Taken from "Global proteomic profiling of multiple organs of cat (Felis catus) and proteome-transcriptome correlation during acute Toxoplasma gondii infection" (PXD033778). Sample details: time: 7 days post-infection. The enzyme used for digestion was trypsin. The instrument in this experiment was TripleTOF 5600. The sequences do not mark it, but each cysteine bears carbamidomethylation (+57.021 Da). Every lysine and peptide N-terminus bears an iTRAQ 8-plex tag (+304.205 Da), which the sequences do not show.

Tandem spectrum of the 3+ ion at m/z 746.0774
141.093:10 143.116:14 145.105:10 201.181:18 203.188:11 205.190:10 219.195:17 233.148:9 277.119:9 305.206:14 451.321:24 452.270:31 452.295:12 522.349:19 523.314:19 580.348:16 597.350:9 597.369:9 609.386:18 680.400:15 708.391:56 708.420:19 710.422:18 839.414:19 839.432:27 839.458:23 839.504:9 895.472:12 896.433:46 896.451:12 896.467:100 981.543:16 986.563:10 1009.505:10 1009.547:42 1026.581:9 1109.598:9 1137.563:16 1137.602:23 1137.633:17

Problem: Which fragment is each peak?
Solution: internal FE = 277.119 | y1 = 451.321 | y2 = 522.349 | b2 = 523.314 | b3 = 580.348 | y3 = 609.386 | a4 = 680.400 | b4 = 708.391 | y4 = 710.422 | b5 = 839.432 | b6 = 896.467 | a7 = 981.543 | y6 = 986.563 | b7 = 1009.547 | b8 = 1137.602

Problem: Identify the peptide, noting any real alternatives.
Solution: FAGQMGIQLFETSAK
Conf.: very high, 99%

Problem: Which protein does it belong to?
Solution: RAB35, member RAS onco family (RAB35, A0ABI7ZWH5), residues 316 to 330.

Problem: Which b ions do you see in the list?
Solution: b2, b3, b4, b5, b6, b7 and b8.

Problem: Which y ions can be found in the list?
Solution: y1, y2, y3, y4 and y6.